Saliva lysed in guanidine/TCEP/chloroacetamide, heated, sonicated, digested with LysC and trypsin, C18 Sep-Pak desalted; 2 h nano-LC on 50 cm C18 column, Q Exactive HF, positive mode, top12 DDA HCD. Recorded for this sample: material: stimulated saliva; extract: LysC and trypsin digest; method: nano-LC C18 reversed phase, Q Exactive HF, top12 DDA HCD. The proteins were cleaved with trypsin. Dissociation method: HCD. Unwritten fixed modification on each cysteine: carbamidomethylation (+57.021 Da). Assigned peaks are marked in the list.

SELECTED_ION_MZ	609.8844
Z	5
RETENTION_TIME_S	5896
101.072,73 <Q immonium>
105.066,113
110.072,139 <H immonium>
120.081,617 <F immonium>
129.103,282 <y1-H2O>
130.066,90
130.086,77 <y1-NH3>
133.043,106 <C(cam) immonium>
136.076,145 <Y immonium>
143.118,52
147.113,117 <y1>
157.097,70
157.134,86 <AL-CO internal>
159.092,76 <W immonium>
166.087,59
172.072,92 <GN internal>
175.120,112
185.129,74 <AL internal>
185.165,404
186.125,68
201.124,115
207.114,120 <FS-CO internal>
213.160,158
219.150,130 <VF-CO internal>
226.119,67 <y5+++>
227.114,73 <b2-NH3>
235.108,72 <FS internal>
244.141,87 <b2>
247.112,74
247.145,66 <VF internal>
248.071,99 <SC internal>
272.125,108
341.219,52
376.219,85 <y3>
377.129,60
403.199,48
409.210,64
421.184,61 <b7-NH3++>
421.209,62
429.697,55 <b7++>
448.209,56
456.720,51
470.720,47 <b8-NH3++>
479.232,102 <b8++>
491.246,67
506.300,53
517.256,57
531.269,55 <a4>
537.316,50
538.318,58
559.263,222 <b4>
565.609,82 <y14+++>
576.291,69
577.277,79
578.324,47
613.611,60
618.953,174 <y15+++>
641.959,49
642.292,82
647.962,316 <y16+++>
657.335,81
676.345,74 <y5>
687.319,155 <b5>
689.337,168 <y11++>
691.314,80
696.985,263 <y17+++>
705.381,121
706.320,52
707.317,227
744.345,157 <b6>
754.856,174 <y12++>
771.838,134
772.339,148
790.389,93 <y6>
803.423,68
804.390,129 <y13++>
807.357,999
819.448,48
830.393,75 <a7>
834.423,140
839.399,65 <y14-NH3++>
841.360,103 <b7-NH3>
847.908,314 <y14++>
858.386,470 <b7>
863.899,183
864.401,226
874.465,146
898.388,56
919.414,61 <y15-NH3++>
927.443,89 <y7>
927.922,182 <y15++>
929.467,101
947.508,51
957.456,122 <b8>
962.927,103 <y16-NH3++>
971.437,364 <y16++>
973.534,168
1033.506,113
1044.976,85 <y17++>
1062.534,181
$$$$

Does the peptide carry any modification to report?
Yes, modified as follows: deamidation on Q4.

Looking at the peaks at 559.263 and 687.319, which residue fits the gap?
Observed 128.056, residue mass 128.059, matched to glutamine (Q).

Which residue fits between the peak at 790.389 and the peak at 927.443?
With a residue mass of 137.059, histidine (H) matches the gap of 137.054.

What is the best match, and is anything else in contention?
SRWQ(deam)QGNVFSCSVMHEALHNHYTQK [85%]; or SRWQEGNVFSCSVMHEALHNHYTQK [10%]

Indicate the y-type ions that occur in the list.
y1, y3, y5, y6, y7, y11, y12, y13, y14, y15, y16 and y17.